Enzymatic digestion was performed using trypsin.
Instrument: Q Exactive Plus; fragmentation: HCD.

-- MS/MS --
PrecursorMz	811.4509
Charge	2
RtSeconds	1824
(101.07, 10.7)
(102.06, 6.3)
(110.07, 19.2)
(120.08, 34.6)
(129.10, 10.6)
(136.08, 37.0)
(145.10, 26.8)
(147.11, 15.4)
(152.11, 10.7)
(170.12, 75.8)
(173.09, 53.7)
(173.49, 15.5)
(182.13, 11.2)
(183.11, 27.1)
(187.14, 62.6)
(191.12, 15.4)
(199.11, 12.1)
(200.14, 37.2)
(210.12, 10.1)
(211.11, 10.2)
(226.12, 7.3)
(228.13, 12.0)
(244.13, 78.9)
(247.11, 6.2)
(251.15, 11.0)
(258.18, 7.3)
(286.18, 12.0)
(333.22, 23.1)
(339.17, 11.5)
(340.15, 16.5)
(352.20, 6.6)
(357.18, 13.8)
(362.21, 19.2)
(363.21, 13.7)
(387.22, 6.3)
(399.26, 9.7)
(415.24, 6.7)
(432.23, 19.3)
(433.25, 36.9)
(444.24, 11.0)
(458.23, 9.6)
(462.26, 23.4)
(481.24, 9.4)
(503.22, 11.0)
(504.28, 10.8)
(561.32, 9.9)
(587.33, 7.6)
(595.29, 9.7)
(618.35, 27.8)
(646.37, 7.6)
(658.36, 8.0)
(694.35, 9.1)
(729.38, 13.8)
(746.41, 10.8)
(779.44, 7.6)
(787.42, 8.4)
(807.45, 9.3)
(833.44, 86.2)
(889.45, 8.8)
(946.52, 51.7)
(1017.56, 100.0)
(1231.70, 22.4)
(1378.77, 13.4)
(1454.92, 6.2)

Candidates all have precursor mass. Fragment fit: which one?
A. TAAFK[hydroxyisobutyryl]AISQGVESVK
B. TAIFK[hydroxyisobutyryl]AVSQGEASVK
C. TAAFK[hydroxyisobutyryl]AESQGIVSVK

Answer: A
Counting the matched b and y ions gives 13 for A, 5 for B and 8 for C.

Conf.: good, 90%
Peak annotations:
  101.07 immonium Q
  102.06 immonium E
  120.08 immonium F
  129.10 y(1)-H2O
  145.10 a(2)
  147.11 y(1)
  173.09 b(2)
  226.12 b(3)-H2O
  244.13 b(3)
  258.18 K[hydroxyisobutyryl]A-CO internal
  286.18 K[hydroxyisobutyryl]A internal
  333.22 y(3)
  362.21 FK[hydroxyisobutyryl] internal
  399.26 K[hydroxyisobutyryl]AI internal
  433.25 AFK[hydroxyisobutyryl] internal
  444.24 y(4)-H2O
  462.26 y(4)
  504.28 AAFK[hydroxyisobutyryl] internal
  561.32 y(5)
  587.33 b(5)-H2O
  618.35 y(6)
  658.36 b(6)-H2O
  729.38 y(7)-NH3
  746.41 y(7)
  833.44 y(8)
  946.52 y(9)
  1017.56 y(10)
  1231.70 y(11)
  1378.77 y(12)